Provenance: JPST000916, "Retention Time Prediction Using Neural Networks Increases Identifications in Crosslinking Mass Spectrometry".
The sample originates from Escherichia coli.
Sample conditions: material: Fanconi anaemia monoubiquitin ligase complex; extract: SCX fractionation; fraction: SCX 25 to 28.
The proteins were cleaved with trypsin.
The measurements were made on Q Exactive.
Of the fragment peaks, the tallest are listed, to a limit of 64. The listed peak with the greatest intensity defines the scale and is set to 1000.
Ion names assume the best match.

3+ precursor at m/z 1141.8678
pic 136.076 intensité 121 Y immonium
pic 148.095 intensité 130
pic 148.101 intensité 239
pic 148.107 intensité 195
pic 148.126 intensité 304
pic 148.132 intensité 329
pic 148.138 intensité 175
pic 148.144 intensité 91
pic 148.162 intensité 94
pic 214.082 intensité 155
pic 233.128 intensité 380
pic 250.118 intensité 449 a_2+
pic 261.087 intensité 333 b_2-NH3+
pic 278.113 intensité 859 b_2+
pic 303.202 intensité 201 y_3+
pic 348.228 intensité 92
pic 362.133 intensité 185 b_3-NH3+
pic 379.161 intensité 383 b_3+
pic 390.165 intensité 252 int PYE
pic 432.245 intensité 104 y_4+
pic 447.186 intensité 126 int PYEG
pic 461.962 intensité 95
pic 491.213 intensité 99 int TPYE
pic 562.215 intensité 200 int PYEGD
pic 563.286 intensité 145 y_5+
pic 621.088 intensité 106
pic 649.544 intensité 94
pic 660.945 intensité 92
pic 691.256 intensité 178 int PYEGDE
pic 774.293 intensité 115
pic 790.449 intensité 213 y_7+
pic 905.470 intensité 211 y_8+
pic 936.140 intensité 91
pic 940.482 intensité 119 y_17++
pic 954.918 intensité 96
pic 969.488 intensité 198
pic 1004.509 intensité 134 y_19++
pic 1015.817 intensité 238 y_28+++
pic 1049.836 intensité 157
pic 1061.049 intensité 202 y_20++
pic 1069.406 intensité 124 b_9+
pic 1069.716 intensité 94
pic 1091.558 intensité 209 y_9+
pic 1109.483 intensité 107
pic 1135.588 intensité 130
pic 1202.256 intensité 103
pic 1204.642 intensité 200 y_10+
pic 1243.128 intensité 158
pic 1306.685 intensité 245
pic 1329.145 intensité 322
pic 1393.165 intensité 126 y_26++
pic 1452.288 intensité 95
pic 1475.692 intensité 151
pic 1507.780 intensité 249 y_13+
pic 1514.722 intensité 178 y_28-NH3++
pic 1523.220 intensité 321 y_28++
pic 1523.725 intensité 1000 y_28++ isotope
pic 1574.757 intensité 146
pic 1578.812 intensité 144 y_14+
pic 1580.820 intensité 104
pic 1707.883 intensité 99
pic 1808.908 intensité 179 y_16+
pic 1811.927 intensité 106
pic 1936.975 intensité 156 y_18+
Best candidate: NYTPYEGDESFLAGATEATTTLWDKVMEGVK
Estimated confidence: almost certain, 99%
Modifications: none
Formula: C152H227N35O53S
Calculated monoisotopic mass: 3422.5864 Da
Error: -1.4 ppm
Intensity explained: 60%
Bonds covered: 18 of 30
From protein: Formate acetyltransferase 1 (pflB, P09373)
Organism: Escherichia coli
Measured neutral mass: 3422.582 Da